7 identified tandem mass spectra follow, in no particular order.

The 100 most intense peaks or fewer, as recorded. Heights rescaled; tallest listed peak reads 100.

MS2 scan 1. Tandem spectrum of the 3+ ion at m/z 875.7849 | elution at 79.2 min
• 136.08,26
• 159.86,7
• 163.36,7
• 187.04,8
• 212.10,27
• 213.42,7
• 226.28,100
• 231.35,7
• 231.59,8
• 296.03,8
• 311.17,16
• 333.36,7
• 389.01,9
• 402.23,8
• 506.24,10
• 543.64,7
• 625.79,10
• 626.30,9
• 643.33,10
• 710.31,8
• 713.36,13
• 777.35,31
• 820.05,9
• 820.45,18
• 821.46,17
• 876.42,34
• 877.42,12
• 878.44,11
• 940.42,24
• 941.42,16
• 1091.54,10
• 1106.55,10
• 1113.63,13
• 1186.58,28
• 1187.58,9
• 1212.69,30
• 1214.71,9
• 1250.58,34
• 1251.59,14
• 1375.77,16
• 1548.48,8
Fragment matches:
y8-CH4SO: 876.42
y11: 1250.58
y7: 777.35
b12: 1212.69
y11-CH4SO: 1186.58
Imm-Y: 136.08
y8: 940.42
b8: 820.45
b8 M+1: 821.46
b13: 1375.77
y8 M+1: 941.42
internal PNV: 311.17
y11 M+1: 1251.59
b11: 1113.63
y7-CH4SO: 713.36
y8-CH4SO M+1: 877.42
y11++: 625.79
y4: 506.24
y11-CH4SO M+1: 1187.58
y11++ M+1: 626.30
Likeliest peptide: KVYLASASPPVVYPNVYGVDM[Oxidation]PSR
Confidence: 90%
Modified residues: oxidation on M21 | Source protein: amidophosphoribosyltransferase (CHLRE_05g234638v5, A0A2K3DSL4) | Protein positions: 479-502 | Order not fixed by the main ion series: K1-S8, P9-V11, P14-V16, G18-D20, M21-R24

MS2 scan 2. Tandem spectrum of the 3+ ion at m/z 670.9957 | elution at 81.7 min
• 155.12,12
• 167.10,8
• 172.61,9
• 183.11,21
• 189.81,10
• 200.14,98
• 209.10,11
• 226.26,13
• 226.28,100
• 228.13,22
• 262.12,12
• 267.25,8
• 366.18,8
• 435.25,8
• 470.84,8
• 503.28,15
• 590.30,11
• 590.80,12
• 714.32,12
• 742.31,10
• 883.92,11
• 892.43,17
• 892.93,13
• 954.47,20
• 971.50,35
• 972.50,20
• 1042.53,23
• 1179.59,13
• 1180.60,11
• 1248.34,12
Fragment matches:
a2: 200.14
y8: 971.50
y9: 1042.53
b2: 228.13
y8 M+1: 972.50
y15++: 892.43
y4: 503.28
y15++ M+1: 892.93
y10: 1179.59
y10++ M+1: 590.80
internal NF: 262.12
internal HA: 209.10
y15-NH3++: 883.92
y10 M+1: 1180.60
y10++: 590.30
internal DLH: 366.18
Likeliest peptide: NINFDDLHAPLEEENIK
Confidence: 90%
Modified residues: none | Source protein: Vesicle-fusing ATPase (CHLRE_10g461250v5, A8I175) | Protein positions: 438-454 | Order not fixed by the main ion series: N1-I2, N3-L7, P10-E13, E14-K17

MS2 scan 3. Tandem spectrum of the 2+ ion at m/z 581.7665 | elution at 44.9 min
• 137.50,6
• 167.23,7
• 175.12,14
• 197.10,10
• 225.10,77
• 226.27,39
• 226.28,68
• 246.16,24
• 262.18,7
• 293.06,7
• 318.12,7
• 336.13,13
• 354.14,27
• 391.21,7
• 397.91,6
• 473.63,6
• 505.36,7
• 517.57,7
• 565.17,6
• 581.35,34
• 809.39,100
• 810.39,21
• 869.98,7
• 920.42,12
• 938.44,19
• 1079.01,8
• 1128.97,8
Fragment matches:
y7: 809.39
b2: 225.10
b3: 354.14
y2: 246.16
y7 M+1: 810.39
y8: 938.44
y1: 175.12
b3-H2O: 336.13
y8-H2O: 920.42
a2: 197.10
Likeliest peptide: SHEPGFFDAR
Confidence: 90%
Modified residues: none | Source protein: Guanylate kinase 1 (CHLRE_08g377350v5, A0A2K3DHS7) | Protein positions: 915-924 | Order not fixed by the main ion series: S1-H2, P4-D8

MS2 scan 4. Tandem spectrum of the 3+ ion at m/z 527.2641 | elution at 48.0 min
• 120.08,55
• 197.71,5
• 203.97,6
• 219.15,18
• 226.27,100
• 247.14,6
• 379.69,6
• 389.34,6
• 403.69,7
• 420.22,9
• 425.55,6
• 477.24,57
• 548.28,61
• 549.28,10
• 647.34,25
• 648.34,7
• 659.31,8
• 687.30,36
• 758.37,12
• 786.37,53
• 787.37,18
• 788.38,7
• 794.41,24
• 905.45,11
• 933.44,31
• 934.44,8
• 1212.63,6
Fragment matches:
y6: 548.28
y5: 477.24
Imm-F: 120.08
b8: 786.37
b7: 687.30
b9: 933.44
y7: 647.34
y8: 794.41
b8 M+1: 787.37
internal VF-CO: 219.15
a8: 758.37
a9: 905.45
y6 M+1: 549.28
y4: 420.22
b9 M+1: 934.44
a7: 659.31
b8 M+2: 788.38
y7 M+1: 648.34
internal VF: 247.14
Likeliest peptide: GGRDDSVVFVAGSTGR
Confidence: 90%
Modified residues: none | Source protein: NAD(P)-binding domain-containing protein (CHLRE_06g269050v5, A0A2K3DN68) | Protein positions: 90-105 | Order not fixed by the main ion series: G1-V7, S13-R16

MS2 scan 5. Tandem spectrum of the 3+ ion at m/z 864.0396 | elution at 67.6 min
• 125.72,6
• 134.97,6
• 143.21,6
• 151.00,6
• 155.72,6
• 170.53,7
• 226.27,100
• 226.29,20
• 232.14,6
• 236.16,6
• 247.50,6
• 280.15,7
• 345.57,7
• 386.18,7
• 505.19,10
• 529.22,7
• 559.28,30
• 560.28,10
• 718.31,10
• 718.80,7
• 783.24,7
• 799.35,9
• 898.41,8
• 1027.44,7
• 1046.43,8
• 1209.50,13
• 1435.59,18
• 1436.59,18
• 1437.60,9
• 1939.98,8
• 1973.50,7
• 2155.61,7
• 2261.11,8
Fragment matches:
y5: 559.28
y12 M+1: 1436.59
y12: 1435.59
y10: 1209.50
y12++: 718.31
y5 M+1: 560.28
internal PEYD: 505.19
y12 M+2: 1437.60
b7: 799.35
y9: 1046.43
b8: 898.41
b9: 1027.44
y5++: 280.15
y2: 232.14
Likeliest peptide: GGFKDM[Oxidation]FVEQPEYDDEQPETGR
Confidence: 90%
Modified residues: oxidation on M6 | Source protein: Glucose-6-phosphate 1-epimerase (CHLRE_05g234651v5, A0A2K3DSM7) | Protein positions: 548-569 | Order not fixed by the main ion series: G1-F7, P11-E12, D14-Q17, P18-T20, G21-R22

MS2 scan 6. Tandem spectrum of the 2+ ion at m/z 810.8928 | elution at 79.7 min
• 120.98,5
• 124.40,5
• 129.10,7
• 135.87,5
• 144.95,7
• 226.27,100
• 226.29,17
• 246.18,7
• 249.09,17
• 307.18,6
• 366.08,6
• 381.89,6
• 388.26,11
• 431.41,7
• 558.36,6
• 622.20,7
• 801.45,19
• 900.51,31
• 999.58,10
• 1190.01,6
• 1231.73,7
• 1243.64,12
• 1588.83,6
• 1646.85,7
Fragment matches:
y9: 900.51
y8: 801.45
b2: 249.09
y12: 1243.64
y4: 388.26
y10: 999.58
b5: 622.20
y2: 246.18
y1-H2O: 129.10
y6: 558.36
Likeliest peptide: M[Oxidation]TEDEVVENAVAAVK
Confidence: 99%
Modified residues: oxidation on M1 | Source protein: 2-isopropylmalate synthase (CHLRE_06g258733v5, A0A2K3DMI3) | Protein positions: 59-73 | Order not fixed by the main ion series: M1-T2, D4-E5, E8-N9, A10-V11, V14-K15

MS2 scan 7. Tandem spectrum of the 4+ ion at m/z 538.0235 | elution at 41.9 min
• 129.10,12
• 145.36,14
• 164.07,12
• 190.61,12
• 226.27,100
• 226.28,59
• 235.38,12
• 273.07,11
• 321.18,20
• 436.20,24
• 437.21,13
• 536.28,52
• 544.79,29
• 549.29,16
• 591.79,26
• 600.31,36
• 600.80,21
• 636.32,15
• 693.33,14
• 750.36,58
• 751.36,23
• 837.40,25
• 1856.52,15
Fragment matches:
y8: 750.36
b10++: 536.28
b11++: 600.31
b11-NH3++: 591.79
y9: 837.40
y4: 436.20
y8 M+1: 751.36
b11++ M+1: 600.80
y3: 321.18
y5: 549.29
y6: 636.32
y7: 693.33
y4 M+1: 437.21
y1-H2O: 129.10
Likeliest peptide: GSDRDKPTTLQLSGGSIDSSK
Confidence: 90%
Modified residues: none | Source protein: Methyltransferase (CHLRE_12g500500v5, A0A2K3D3B1) | Protein positions: 49-69 | Order not fixed by the main ion series: G1-L10, S19-K21

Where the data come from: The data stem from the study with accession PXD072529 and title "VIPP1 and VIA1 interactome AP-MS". Organisms in this study: Synechocystis sp. PCC 6803 and Chlamydomonas reinhardtii. The sample: extract: co-immunoprecipitation eluate, in-gel trypsin digest. Peptides were produced with trypsin as the protease. Fragmentation by HCD.